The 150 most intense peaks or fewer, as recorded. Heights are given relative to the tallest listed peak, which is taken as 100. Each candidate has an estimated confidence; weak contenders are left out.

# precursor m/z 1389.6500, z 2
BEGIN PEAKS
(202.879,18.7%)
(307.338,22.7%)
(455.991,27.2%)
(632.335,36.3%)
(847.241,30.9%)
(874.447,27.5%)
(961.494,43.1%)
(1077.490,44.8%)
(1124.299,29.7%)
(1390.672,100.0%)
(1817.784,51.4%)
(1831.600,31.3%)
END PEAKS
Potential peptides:
* GDKLAFELSPDWQVDYESYTWTK (60%)
Neutral mass: 2777.285 Da
Fragment ions: [(1817.784, "y14+"), (1077.490, "y8+"), (961.494, "b9+"), (632.335, "b6+")]

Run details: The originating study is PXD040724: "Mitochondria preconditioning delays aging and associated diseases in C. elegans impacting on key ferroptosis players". Origin (species): Caenorhabditis elegans. About 4000 worms per sample lysed with a TissueLyser II, in-solution tryptic digestion, micro-SPE clean-up, LC-MS/MS on a Q Exactive. The protein sample was treated with trypsin for digestion. Acquisition was done on Q Exactive.